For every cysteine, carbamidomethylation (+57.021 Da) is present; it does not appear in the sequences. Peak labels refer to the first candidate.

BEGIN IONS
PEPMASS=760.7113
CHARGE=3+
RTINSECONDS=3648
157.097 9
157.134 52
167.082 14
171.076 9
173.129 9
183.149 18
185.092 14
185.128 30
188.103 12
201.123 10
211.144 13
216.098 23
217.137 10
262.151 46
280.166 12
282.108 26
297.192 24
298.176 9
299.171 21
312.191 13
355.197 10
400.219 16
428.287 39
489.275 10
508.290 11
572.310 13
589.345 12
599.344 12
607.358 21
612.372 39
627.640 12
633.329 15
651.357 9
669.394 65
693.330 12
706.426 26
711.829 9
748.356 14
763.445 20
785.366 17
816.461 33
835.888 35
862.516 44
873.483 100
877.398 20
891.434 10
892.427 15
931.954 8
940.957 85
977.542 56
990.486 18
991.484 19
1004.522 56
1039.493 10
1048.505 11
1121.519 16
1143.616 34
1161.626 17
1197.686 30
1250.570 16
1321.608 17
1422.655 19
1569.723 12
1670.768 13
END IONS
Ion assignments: 262.151 = y2, 633.329 = y5, 748.356 = y6, 877.398 = y7, 990.486 = y8, 1121.519 = y9, 1250.570 = y10, 1321.608 = y11, 1422.655 = y12, 711.829 = y12^2+, 1569.723 = y13, 785.366 = y13^2+, 1670.768 = y14, 835.888 = y14^2+, 892.427 = y15^2+, 940.957 = y16^2+, 991.484 = y17^2+, 1048.505 = y18^2+, 185.128 = b2, 299.171 = b3, 400.219 = b4, 931.954 = y16-18^2+, 1039.493 = y18-18^2+, 157.134 = a2, 312.191 = int. TPI
Match: ALNTPITFTAEMLEDQKDSR
Confidence: high, 99%
PTMs: none
Elemental formula: C97H158N26O35S
Mass error: +0.7 ppm
Share of listed intensity explained: 38%
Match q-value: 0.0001
Protein: Neurochondrin-like protein (PSYICH_LOCUS10951, A0A9P0GHT7)
Apparently also in the isolation window: IVAHSVVGVDPSIMGFGPSPAIK, charge 3, m/z 760.08; its peaks: 428.287 = y4, 508.290 = b5, 607.358 = b6, 612.372 = y6, 669.394 = y7, 706.426 = b7, 763.445 = b8, 816.461 = y8, 862.516 = b9, 873.483 = y9, 977.542 = b10, 1004.522 = y10, 1161.626 = b12

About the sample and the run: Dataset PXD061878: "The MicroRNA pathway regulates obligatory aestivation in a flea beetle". The sample analysed here came from Psylliodes chrysocephalus. Experimental condition: material: whole body, adult females (pool of 4). Protease: trypsin. The spectra come from Q Exactive, and fragmentation was by HCD.